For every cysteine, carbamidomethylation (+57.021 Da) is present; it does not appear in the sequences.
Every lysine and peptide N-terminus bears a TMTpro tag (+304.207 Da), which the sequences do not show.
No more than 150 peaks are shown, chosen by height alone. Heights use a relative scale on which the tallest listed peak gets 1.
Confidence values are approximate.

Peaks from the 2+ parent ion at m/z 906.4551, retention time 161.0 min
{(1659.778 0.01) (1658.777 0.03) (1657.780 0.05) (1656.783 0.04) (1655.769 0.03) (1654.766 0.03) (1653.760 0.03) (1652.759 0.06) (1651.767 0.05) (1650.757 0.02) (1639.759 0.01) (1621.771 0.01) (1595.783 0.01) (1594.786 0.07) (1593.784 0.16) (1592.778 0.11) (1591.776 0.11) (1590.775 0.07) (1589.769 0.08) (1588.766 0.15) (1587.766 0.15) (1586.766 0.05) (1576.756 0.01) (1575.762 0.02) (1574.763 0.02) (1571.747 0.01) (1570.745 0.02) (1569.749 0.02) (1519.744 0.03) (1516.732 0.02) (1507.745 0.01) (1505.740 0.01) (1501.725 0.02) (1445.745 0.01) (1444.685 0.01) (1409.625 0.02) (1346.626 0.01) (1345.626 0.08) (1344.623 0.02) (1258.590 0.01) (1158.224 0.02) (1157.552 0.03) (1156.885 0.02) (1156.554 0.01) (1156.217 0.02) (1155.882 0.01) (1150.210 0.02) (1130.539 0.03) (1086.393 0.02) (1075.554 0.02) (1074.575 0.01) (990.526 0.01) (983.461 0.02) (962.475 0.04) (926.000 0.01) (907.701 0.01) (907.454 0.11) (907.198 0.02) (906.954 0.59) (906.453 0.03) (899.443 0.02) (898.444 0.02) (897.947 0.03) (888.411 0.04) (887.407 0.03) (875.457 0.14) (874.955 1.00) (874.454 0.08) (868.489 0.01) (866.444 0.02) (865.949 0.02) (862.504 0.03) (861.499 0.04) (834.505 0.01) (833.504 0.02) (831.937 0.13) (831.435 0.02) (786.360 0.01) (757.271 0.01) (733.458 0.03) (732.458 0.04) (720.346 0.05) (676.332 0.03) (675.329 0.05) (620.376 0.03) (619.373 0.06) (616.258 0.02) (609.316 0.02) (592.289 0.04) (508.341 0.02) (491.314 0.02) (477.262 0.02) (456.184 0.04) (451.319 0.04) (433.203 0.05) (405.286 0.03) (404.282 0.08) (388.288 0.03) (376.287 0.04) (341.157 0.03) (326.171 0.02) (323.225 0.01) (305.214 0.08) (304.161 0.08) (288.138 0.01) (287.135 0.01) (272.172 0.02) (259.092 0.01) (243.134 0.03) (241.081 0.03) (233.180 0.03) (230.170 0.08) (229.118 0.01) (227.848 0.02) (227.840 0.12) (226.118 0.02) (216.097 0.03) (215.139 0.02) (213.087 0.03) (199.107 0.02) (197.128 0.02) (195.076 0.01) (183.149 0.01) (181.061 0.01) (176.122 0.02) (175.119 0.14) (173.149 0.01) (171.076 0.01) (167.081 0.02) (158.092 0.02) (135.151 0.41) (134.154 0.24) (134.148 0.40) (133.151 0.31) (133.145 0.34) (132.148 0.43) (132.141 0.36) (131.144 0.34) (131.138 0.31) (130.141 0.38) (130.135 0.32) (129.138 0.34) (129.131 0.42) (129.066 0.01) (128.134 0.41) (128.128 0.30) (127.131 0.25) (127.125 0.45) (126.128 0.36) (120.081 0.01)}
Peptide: VSQLEM(ox)ELEEER
Reliability: confident, 99%
Alternatives: none
Chemical formula: C69[13C]7H127N17[15N]2O29S | Precursor mass error: +0.7 ppm | Intensity explained: 60% | Cleavages seen: 9 of 11 | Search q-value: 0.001 | Protein match: Cingulin-like protein 1 (CGNL1, Q0VF96) | Location: 1070-1081 | Taxon: Homo sapiens | Precursor neutral mass: 1810.896 Da | Order not fixed by the main ion series: M6-E7, L8-E9
Fragment assignments:
y1+: 175.119
y2+: 304.161
y3+: 433.203
y5+: 675.329
b1+: 404.282
b2+: 491.314
b3+: 619.373
b4+: 732.458
b5+: 861.499
y1-NH3+: 158.092
y2-NH3+: 287.135
y6-H2O+: 786.360
y7-CH4SO+: 887.407
y11-CH4SO+: 1344.623
b6-H2O+: 990.526
a1+: 376.287
a5+: 833.504
parent-CH4SO++: 874.454
parent-NH3++: 897.947
parent++: 906.453
tag ion: 305.214
reporter: 126.128
reporter: 127.125
reporter: 127.131
reporter: 128.128
reporter: 128.134
reporter: 129.131
reporter: 129.138
reporter: 130.135
reporter: 130.141
reporter: 131.138
reporter: 131.144
reporter: 132.141
reporter: 132.148
reporter: 133.145
reporter: 133.151
reporter: 134.148
reporter: 134.154
reporter: 135.151
y1+ isotope: 176.122
b1+ isotope: 405.286
b3+ isotope: 620.376
y5+ isotope: 676.332
b4+ isotope: 733.458
a5+ isotope: 834.505
b5+ isotope: 862.504
parent-NH3++ isotope: 898.444

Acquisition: Sample from Homo sapiens. Conditions of this sample: method: TMTpro 18-plex, Orbitrap HCD MS2. The sample was digested using trypsin. Frag. method: HCD.